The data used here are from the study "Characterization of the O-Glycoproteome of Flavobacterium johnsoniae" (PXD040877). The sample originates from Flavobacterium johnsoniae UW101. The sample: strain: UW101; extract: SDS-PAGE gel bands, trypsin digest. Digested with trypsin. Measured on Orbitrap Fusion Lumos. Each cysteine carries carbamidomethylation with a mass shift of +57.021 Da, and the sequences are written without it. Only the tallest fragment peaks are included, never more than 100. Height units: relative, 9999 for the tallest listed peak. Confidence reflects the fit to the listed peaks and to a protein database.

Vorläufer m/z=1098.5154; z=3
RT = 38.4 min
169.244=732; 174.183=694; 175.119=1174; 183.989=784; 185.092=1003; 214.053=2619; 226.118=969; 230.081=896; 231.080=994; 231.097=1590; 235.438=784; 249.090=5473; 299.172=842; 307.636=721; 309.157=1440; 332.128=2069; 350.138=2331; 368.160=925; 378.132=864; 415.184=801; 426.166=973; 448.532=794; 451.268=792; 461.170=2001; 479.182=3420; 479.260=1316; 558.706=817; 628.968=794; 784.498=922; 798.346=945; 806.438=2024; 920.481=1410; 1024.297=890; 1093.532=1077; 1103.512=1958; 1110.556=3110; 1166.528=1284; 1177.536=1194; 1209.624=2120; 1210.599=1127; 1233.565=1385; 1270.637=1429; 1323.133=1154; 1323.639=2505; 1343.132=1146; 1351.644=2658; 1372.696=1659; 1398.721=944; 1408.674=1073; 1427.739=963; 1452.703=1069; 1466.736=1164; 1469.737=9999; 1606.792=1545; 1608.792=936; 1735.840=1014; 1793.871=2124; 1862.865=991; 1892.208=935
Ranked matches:
* TM[Oxidation]TEIGPGATIYSYGEHPYVW[Trp->Kynurenin]NGTASTLTR (0.90)
Modified residues: oxidation on M2 and oxidation to kynurenine on W21 | Chemical formula: C145H217N37O49S | Calculated monoisotopic mass: 3292.5347 Da | Precursor mass error: -3.1 ppm | Matched intensity: 63% | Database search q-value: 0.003 | From protein: Hypothetical lipoprotein (Fjoh_3180, A5FF18) | Residues: 73-102 | Neutral mass: 3292.524 Da | Order taken from the database: T1-M2, P7-I11, Y12-G15, G23-T29
Peak assignments: 1469.74: y13; 249.09: b2; 479.18: b4; 1110.56: y10; 1351.64: y25++; 1323.64: y24++ M+1; 350.14: b3; 1209.62: y11; 332.13: b3-H2O; 806.44: y8; 461.17: b4-H2O; 1103.51: y19++; 1372.70: y12; 231.10: internal TE; 1606.79: y14; 920.48: y9; 175.12: y1; 1323.13: y24++; 1343.13: y25-NH3++; 1093.53: y10-NH3; 1452.70: y13-NH3; 1735.84: y15; 185.09: b2-CH4SO; 231.08: b2-H2O; 226.12: internal PGA; 378.13: internal M[Oxidation]TE; 415.18: b4-CH4SO